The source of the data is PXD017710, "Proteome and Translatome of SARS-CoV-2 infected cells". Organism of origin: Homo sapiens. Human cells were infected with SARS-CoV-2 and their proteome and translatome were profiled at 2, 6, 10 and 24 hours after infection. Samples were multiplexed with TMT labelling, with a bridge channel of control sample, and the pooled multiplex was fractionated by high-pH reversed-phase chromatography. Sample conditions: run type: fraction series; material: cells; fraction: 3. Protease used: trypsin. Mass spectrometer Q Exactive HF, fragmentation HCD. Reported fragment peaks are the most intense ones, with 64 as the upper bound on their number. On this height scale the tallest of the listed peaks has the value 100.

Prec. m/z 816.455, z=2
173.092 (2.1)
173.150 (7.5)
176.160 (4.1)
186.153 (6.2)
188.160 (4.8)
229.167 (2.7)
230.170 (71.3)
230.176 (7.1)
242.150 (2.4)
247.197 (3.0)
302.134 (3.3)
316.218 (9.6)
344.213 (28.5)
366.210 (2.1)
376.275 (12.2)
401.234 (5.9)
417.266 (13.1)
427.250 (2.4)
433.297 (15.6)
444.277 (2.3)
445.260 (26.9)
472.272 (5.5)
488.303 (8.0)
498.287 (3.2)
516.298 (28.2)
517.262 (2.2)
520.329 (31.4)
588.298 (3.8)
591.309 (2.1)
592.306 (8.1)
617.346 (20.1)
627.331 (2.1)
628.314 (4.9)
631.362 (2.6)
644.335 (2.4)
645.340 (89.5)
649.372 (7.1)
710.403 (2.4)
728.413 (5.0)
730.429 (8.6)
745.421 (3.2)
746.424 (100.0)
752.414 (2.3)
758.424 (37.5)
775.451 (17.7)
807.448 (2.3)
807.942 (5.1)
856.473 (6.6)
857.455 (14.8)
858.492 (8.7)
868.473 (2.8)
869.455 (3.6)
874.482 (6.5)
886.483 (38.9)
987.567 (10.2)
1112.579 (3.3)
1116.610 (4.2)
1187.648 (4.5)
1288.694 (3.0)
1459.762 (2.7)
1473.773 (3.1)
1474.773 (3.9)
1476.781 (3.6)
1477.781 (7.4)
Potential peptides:
- (tmt)-NTAELQPESGK(tmt) | 99%
Molecular formula: C64[13C]8H120N16[15N]2O24
Calculated monoisotopic mass: 1630.8932 Da
Matched intensity: 85%
Cleavages seen: 10 of 10
Organism: Homo sapiens
Stretches of unproven order: none
Peak identities:
m/z 746.42: y(5)
m/z 645.34: b(4)
m/z 230.17: whole tag
m/z 886.48: b(6)
m/z 758.42: b(5)
m/z 520.33: y(3)
m/z 344.21: b(1)
m/z 516.30: b(3)
m/z 445.26: b(2)
m/z 617.35: a(4)
m/z 433.30: y(2)
m/z 857.46: y(6)-17
m/z 417.27: a(2)
m/z 376.28: y(1)
m/z 987.57: y(7)
m/z 316.22: a(1)
m/z 858.49: a(6)
m/z 730.43: a(5)
m/z 488.30: a(3)
m/z 649.37: y(4)
m/z 856.47: y(6)-18
m/z 874.48: y(6)
m/z 807.94: prec-17^2
m/z 728.41: y(5)-18
m/z 628.31: b(4)-17
m/z 1187.65: y(9)
m/z 1116.61: y(8)
m/z 869.46: b(6)-17
m/z 302.13: int(TAE)
m/z 1112.58: b(8)
m/z 498.29: b(3)-18
m/z 1288.69: y(10)
m/z 868.47: b(6)-18
m/z 631.36: y(4)-18
m/z 427.25: b(2)-18
m/z 242.15: int(LQ)
m/z 807.45: prec-18^2
m/z 173.09: int(TA)
m/z 627.33: b(4)-18